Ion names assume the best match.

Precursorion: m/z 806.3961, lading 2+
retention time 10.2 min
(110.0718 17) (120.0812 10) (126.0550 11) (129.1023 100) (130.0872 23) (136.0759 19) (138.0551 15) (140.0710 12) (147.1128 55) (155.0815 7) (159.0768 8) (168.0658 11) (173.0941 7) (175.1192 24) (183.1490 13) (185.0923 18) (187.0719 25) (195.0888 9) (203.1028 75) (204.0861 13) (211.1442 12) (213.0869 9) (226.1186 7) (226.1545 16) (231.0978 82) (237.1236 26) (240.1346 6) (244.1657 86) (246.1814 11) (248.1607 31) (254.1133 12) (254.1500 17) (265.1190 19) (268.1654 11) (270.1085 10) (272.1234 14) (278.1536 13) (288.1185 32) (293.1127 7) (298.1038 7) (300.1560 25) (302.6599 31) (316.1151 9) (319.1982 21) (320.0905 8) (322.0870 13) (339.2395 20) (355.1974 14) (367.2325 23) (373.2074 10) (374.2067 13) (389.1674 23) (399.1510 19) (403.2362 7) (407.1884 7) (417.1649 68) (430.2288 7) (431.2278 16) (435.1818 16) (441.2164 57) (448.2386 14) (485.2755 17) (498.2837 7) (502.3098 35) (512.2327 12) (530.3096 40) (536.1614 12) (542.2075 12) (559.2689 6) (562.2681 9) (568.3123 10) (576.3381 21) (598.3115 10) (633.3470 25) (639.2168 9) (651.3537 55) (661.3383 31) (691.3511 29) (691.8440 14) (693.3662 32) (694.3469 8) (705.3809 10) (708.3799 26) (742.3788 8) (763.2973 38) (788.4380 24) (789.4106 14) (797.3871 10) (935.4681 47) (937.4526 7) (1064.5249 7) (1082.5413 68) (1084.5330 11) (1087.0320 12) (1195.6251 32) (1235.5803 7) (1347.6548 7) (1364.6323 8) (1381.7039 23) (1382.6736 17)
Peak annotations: 147.1128: y(1) +K | 248.1607: y(2) +T | 319.1982: y(3) +A | 448.2386: y(4) +E | 576.3381: y(5) +K | 705.3809: y(6) +E | 935.4681: y(8) +ET | 1082.5413: y(9) +F | 1195.6251: y(10) +L | 598.3115: y(10)^2 | 1381.7039: y(12) +GE | 691.3511: y(12)^2 | 231.0978: b(2) +TE | 288.1185: b(3) +G | 417.1649: b(4) +E | 1364.6323: b(12) | 129.1023: y(1)-H2O | 130.0872: y(1)-NH3 | 430.2288: y(4)-H2O | 789.4106: y(7)-NH3 | 1064.5249: y(9)-H2O | 213.0869: b(2)-H2O | 270.1085: b(3)-H2O | 399.1510: b(4)-H2O | 512.2327: b(5)-H2O | 203.1028: a(2) | 389.1674: a(4) | 797.3871: prec-H2O^2 | 298.1038: int(EGE-H2O) | 300.1560: int(GEL) | 316.1151: int(EGE) | 120.0812: immonium F
Putative peptide: TEGELFETEKEATK - 99%
Precursor error: +6.3 ppm | Explained intensity: 44% | Organism: Brachypodium distachyon | Precursor neutral mass: 1610.778 Da | Residues the ladder does not order: T1-E2, E7-T8

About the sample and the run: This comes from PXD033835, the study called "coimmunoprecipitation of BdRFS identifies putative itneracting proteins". The material is from Brachypodium distachyon. Experimental condition: material: leaf; health: healthy; extract: co-immunoprecipitation eluate, in-gel trypsin digest. Digestion enzyme: trypsin. Which instrument and fragmentation? Q Exactive HF and HCD.